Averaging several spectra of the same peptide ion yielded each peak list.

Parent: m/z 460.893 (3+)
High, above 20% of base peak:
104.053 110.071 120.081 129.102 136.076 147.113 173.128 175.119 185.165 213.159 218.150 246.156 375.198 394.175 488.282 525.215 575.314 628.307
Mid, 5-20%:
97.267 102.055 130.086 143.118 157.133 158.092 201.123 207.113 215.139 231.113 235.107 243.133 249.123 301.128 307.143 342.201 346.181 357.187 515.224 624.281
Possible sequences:
1) VIEFSDDSIEAR, 0.99
PTMs: none; Elemental formula: C59H93N15O23; Calculated mass: 1379.6569 Da; Share of listed intensity explained: 56%; Bond coverage: 7 of 11; Taxon: Escherichia coli
Fragment ions: 375.198 -> y3 | 185.165 -> a2 | 120.081 -> immonium F | 246.156 -> y2 | 175.119 -> y1 | 173.128 -> int SI-28 | 213.159 -> b2 | 488.282 -> y4 | 575.314 -> y5 | 207.113 -> int FS-28 | 158.092 -> y1-17 | 342.201 -> b3 | 357.187 -> y3-18 | 201.123 -> int SI | 243.133 -> int IE | 235.107 -> int FS | 102.055 -> immonium E | 215.139 -> int IE-28

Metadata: Material from Escherichia coli was analysed. Dissociation method: HCD.